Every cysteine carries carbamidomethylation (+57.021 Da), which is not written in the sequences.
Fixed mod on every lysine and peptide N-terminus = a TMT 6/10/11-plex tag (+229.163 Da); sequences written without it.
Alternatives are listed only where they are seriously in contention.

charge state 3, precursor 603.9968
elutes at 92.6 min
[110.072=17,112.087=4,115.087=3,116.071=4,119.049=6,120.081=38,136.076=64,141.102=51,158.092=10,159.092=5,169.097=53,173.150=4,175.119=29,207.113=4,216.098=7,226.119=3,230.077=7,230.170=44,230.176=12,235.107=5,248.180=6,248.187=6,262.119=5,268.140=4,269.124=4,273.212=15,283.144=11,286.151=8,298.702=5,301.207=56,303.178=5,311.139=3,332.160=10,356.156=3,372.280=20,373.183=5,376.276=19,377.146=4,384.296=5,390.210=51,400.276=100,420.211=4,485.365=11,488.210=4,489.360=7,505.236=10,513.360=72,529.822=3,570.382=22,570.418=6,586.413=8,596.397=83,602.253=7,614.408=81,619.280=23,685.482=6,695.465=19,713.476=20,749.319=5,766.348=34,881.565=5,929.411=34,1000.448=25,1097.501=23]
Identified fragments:
  175.12 y(1)
  303.18 y(2)
  390.21 y(3)
  505.24 y(4)
  619.28 y(5)
  766.35 y(6)
  929.41 y(7)
  1000.45 y(8)
  1097.50 y(9)
  301.21 b(1)
  400.28 b(2)
  513.36 b(3)
  614.41 b(4)
  713.48 b(5)
  881.57 b(7)
  158.09 y(1)-NH3
  286.15 y(2)-NH3
  373.18 y(3)-NH3
  488.21 y(4)-NH3
  602.25 y(5)-NH3
  749.32 y(6)-NH3
  596.40 b(4)-H2O
  695.47 b(5)-H2O
  273.21 a(1)
  372.28 a(2)
  485.37 a(3)
  586.41 a(4)
  685.48 a(5)
  141.10 internal PA-CO
  169.10 internal PA
  207.11 internal AY-CO
  216.10 internal SQ
  230.08 internal ND
  235.11 internal AY
  262.12 internal FN
  283.14 internal YF-CO
  311.14 internal YF
  332.16 internal PAY
  377.15 internal FND
  112.09 Imm-R-NH3
  120.08 Imm-F
  136.08 Imm-Y
  230.17 whole tag
Candidate: AVITVPAYFNDSQR [very high, 99%]
Elemental formula: C79[13C]4H129N20[15N]O24
Precursor error: +3.4 ppm
Share of listed intensity explained: 88%
Cleavages seen: 13 of 13
Residues the ladder does not order: none

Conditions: In terms of species, the sample is from Homo sapiens. The sample: run type: fraction series; material: cells; fraction: 5. Peptides were generated by digestion with trypsin. Instrument: Q Exactive HF, HCD.